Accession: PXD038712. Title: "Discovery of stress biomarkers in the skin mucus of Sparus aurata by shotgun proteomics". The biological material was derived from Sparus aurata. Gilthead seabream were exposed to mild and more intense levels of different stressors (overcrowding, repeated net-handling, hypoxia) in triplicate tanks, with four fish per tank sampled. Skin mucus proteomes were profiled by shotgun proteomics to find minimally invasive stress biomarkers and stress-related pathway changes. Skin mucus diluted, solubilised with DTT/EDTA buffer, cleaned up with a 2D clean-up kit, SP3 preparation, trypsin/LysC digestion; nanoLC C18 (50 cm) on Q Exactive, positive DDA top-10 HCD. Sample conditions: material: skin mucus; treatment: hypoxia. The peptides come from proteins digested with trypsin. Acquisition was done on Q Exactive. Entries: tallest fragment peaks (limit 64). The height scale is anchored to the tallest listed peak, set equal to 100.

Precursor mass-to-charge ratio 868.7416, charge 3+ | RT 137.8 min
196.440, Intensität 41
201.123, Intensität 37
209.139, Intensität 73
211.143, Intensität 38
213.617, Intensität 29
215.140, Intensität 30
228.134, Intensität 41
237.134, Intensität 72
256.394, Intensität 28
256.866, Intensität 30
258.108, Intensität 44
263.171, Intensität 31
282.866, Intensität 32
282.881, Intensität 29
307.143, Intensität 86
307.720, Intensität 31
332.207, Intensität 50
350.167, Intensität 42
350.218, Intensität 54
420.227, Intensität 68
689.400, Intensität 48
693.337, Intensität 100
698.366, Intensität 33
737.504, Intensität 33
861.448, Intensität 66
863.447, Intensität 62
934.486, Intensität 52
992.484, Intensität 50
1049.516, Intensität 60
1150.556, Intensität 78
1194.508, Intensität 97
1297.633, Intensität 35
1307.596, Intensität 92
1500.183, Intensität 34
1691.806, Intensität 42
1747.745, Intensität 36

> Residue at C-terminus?
K, that is, lysine.

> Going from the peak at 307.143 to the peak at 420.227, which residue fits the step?
For a gap of 113.084, the match is leucine or isoleucine (L/I), with residue mass 113.084.

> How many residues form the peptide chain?
24 residues.

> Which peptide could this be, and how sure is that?
HVLPMDPSSDDLFTGMGDGIVLC(cam)K (very high, 99%)

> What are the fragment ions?
a2 = 209.139; int LP = 211.143; b2 = 237.134; y2 = 307.143; b3-H2O = 332.207; b3 = 350.218; y3 = 420.227; y6 = 689.400; b6 = 693.337; y8 = 861.448; y9 = 992.484; y10 = 1049.516; y11 = 1150.556; b11 = 1194.508; y12 = 1297.633; b12 = 1307.596

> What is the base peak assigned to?
Identity of m/z 693.337: b6 - the first 6 residues (HVLPMD), charge 1+.

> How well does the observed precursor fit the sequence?
The calculated value is m/z 868.7429, and the resulting error is -1.5 ppm.

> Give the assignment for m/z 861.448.
The peak at m/z 861.448 is y8: the last 8 residues (GDGIVLCK), charge 1+.